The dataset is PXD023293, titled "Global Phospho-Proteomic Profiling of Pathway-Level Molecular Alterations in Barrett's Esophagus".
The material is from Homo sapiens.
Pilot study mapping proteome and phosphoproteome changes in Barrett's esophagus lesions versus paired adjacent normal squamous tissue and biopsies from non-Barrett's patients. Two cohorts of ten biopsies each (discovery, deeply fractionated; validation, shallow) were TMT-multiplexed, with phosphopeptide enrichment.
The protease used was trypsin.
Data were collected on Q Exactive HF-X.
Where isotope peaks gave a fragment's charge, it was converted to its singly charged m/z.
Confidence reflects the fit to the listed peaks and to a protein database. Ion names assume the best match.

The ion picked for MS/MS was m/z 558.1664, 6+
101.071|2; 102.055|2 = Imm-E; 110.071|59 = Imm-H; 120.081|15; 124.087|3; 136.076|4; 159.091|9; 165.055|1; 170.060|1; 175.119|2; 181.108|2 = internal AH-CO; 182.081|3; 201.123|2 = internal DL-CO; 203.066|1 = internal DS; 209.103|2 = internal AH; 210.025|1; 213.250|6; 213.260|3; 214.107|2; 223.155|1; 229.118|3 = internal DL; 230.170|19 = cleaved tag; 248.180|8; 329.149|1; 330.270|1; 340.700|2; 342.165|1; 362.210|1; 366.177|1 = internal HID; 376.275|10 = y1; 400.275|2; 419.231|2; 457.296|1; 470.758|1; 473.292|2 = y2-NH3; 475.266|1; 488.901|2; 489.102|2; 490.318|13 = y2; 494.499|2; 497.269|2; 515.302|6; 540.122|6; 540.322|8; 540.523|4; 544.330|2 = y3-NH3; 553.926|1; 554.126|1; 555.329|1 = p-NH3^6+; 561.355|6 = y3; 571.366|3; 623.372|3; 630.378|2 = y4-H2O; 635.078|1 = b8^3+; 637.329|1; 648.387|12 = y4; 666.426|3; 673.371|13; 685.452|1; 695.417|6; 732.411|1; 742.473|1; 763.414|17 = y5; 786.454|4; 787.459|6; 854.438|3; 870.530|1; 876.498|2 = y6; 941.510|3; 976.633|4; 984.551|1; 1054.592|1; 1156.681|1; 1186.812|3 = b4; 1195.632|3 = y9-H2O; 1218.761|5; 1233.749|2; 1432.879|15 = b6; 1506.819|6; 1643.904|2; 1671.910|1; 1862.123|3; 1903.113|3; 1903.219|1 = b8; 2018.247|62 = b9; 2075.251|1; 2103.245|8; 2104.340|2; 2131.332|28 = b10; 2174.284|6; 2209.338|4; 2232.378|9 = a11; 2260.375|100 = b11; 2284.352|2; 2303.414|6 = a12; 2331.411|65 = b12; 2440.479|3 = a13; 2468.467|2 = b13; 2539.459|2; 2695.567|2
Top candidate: (tmt)-K(tmt)K(tmt)LEMDLK(tmt)DLEAHIDSANK(tmt)
Match confidence: 0.99
Mods: a TMT 6/10/11-plex tag on the N-terminus, a TMT 6/10/11-plex tag on K1, a TMT 6/10/11-plex tag on K2, a TMT 6/10/11-plex tag on K8 and a TMT 6/10/11-plex tag on K19; Calculated monoisotopic mass: 3342.9559 Da; Precursor error: -0.4 ppm; Backbone bonds with an ion: 13 of 18; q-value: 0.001; Protein match: Myosin-9 (MYH9, P35579); Protein positions: 1613-1631; Taxon: Homo sapiens; Neutral mass: 3342.955 Da; Residues whose order the peaks leave open: K1-E4, M5-D6, L7-K8